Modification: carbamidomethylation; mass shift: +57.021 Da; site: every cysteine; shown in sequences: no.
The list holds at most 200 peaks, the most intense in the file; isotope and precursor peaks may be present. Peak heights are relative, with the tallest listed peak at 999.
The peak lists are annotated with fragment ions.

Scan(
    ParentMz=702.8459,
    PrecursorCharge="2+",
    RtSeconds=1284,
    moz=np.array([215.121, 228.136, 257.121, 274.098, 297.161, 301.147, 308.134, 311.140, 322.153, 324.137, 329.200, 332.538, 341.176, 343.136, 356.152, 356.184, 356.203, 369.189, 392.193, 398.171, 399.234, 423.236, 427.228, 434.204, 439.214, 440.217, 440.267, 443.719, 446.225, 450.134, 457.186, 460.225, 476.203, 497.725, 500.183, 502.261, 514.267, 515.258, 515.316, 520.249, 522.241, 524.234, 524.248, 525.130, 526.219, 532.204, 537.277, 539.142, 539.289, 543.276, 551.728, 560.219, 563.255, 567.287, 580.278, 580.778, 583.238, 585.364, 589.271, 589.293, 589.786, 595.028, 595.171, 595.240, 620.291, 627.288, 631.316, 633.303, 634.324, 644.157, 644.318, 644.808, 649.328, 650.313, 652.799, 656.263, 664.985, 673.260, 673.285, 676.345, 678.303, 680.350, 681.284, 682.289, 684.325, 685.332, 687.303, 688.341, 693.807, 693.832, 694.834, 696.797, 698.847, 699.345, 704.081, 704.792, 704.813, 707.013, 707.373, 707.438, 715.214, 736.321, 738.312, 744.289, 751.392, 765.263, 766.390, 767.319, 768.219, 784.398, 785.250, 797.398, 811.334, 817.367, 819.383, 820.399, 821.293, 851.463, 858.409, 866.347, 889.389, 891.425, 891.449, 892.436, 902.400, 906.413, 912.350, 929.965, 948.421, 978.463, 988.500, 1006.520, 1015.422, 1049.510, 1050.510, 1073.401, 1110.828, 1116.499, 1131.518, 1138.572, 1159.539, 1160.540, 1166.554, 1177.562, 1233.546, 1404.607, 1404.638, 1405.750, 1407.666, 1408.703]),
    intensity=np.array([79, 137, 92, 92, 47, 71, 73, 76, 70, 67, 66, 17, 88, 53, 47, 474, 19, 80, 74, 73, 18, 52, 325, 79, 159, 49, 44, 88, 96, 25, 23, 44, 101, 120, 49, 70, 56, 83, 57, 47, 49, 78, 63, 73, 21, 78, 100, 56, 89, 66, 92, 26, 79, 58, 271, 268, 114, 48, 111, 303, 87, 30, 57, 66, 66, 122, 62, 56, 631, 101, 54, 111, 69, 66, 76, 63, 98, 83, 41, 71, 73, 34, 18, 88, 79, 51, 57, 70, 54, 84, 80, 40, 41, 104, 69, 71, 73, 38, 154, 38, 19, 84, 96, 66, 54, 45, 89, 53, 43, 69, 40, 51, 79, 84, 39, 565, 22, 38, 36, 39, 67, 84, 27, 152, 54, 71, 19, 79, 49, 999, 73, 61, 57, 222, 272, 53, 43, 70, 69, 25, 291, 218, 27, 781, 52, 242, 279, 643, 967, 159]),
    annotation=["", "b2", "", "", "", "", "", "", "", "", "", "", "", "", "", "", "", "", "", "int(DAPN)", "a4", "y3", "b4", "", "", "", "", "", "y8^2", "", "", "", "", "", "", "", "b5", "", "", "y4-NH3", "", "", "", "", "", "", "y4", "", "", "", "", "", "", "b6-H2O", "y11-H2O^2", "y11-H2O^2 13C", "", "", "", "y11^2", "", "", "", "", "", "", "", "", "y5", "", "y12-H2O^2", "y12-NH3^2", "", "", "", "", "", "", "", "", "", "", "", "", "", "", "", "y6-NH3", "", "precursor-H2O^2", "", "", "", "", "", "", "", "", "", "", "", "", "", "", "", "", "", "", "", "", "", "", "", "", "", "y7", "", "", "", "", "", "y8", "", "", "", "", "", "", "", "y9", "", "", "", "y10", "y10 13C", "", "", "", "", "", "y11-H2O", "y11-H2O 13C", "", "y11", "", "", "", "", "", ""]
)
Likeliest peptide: VQQASADAPNTFR (confidence 99%)
Modified residues: none; Formula: C59H93N19O21; Theoretical neutral mass: 1403.6793 Da; Precursor error: -1.5 ppm; Explained intensity: 37%; Backbone bonds with an ion: 8 of 12; Source protein: 2-keto-4-pentenoate hydratase family protein (CCNA_01577, A0A0H3C8F6); Residues: 90-102; Neutral mass: 1403.677 Da; Residues whose order the peaks leave open: V1-Q2, D7-A8, T11-R13

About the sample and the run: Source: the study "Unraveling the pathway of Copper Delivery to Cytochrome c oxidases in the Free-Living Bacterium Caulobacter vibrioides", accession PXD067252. The specimen is from Caulobacter vibrioides NA1000. Recorded for this sample: strain: NA1000; material: whole cells. The peptides come from proteins digested with trypsin. For these measurements the instrument was timsTOF Pro.